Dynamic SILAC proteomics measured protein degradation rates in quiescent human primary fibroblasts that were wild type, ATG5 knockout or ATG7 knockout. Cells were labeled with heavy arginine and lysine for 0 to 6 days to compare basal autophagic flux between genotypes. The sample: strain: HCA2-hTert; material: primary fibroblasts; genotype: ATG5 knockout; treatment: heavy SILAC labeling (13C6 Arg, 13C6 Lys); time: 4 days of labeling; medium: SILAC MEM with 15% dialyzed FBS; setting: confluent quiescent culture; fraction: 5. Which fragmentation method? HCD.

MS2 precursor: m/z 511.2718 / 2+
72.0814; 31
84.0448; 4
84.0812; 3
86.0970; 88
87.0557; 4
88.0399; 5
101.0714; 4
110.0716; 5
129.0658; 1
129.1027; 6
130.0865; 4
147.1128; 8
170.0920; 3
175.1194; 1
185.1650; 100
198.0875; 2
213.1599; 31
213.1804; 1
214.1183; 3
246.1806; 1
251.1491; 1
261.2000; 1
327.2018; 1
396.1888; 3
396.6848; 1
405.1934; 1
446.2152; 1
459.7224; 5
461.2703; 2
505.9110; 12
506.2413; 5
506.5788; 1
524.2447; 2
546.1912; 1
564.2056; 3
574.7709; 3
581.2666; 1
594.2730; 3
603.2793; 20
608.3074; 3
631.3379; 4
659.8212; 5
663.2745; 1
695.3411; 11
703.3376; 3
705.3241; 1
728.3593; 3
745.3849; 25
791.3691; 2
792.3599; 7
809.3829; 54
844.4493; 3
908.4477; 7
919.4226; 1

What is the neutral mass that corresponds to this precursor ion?
Using (m/z − 1.00728) × 2, the mass is 1020.529 Da.

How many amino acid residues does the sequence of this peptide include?
A total of 9 residues.

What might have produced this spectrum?
LVNSM[Oxidation]NTVK, secure

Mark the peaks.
{"immonium V": 72.0814, "immonium K-NH3": 84.0812, "immonium L/I": 86.0970, "immonium N": 87.0557, "y1-H2O": 129.1027, "y1-NH3": 130.0865, "y1": 147.1128, "a2": 185.1650, "b2": 213.1599, "internal VN": 214.1183, "y2": 246.1806, "b3": 327.2018, "y7-H2O^2": 396.1888, "y7-NH3^2": 396.6848, "y7^2": 405.1934, "y8-NH3^2": 446.2152, "y4": 461.2703, "y5": 608.3074, "y6-CH4SO": 631.3379, "y6": 695.3411, "y7-CH4SO": 745.3849, "y7-H2O": 791.3691, "y7-NH3": 792.3599, "y7": 809.3829, "y8-CH4SO": 844.4493, "y8": 908.4477}

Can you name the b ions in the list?
b2 and b3.

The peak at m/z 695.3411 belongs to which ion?
Identity of m/z 695.3411: y6 - the last 6 residues (SMNTVK), charge 1+.

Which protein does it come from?
Vinculin (VCL, P18206), residues 191 to 199.

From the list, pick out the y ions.
y1, y2, y4, y5, y6, y7 and y8.